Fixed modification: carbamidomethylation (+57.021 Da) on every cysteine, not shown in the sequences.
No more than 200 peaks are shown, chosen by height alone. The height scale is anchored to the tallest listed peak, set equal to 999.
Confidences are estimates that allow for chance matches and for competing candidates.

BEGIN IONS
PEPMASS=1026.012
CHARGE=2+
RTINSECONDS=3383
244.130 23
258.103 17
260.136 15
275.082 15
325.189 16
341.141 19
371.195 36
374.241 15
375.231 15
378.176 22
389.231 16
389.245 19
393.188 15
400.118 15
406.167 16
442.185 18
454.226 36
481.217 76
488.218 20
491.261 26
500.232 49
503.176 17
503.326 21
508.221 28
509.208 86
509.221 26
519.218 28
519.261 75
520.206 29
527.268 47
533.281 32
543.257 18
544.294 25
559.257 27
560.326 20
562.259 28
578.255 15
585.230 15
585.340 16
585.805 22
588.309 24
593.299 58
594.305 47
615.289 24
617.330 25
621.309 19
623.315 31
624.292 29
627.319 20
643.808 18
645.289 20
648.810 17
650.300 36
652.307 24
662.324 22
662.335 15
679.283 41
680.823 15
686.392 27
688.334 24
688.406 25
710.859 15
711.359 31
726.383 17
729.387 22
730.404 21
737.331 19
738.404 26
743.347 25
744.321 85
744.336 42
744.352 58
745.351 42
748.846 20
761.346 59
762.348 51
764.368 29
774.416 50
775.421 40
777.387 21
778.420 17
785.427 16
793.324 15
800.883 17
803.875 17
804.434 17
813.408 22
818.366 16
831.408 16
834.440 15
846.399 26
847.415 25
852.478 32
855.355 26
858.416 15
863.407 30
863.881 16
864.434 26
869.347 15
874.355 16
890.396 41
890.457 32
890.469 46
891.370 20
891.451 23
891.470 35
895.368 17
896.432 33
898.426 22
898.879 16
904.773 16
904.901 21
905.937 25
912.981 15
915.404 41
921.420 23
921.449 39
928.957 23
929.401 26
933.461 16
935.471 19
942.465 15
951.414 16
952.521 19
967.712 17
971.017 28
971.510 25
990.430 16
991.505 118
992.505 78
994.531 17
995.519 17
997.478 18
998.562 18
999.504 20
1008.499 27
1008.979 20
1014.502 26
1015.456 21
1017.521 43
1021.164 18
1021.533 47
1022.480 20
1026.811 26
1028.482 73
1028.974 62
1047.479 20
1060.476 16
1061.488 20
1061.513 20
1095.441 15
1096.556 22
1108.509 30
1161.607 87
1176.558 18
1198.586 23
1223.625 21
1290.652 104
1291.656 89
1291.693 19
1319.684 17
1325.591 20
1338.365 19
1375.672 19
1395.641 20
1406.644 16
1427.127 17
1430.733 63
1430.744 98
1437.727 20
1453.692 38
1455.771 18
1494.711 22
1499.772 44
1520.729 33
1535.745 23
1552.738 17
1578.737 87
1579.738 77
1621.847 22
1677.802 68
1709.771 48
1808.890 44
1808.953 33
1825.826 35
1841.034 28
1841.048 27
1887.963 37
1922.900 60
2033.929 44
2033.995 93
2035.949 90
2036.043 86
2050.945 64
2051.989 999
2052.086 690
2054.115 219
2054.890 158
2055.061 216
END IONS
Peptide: ELQENFEGITSDWLLEK (90%)
Elemental formula: C92H139N21O32
Matched intensity: 13%
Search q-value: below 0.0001
Protein: UDP-N-acetylmuramate--L-alanine ligase (murC, A0A3M7LDV2)
Location: 388-404
Species: Chryseobacterium nematophagum
Precursor neutral mass: 2050.009 Da
Fragment matches:
* 991.505 = y8
* 1290.652 = y11
* 1291.656 = y11+i
* 1161.607 = y10
* 744.321 = b6-NH3
* 992.505 = y8+i
* 761.346 = b6
* 762.348 = b6+i
* 500.232 = b4
* 1808.890 = y15
* 890.396 = b7
* 371.195 = b3
* 896.432 = y15-NH3²⁺
* 890.457 = y7
* 929.401 = b8-H2O
* 544.294 = y9-NH3²⁺
* 688.406 = y5
* 743.347 = b6-H2O
* 1061.488 = b9+i
* 1437.727 = y12
* 389.245 = y3
* 1060.476 = b9
* 785.427 = y6-H2O
* 710.859 = y12-NH3²⁺

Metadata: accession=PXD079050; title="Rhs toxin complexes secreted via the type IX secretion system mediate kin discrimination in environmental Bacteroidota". Source organism: Chryseobacterium nematophagum. The enzyme used for digestion was trypsin. Instrument: timsTOF HT.